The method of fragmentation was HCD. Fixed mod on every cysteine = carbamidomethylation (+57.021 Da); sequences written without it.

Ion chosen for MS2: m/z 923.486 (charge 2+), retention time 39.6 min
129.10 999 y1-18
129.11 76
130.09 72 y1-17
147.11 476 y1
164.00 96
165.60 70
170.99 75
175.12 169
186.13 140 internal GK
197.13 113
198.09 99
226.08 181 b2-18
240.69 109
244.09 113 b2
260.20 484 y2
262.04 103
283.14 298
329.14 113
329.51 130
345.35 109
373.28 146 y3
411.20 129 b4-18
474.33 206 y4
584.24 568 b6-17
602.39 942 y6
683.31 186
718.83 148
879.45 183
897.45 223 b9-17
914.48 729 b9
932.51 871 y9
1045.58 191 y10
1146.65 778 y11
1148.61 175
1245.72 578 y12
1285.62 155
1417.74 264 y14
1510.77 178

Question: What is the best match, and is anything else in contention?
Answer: QDGKGDVTITNDGATILK
Conf.: 0.99
Alternatives: n/a

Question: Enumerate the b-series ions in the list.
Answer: b2 and b9.

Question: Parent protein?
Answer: T-complex protein 1 subunit delta (CCT4, P50991), residues 62 to 79.

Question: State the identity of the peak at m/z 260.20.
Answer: The ion y2 accounts for m/z 260.20: the last 2 residues (LK), charge 1+.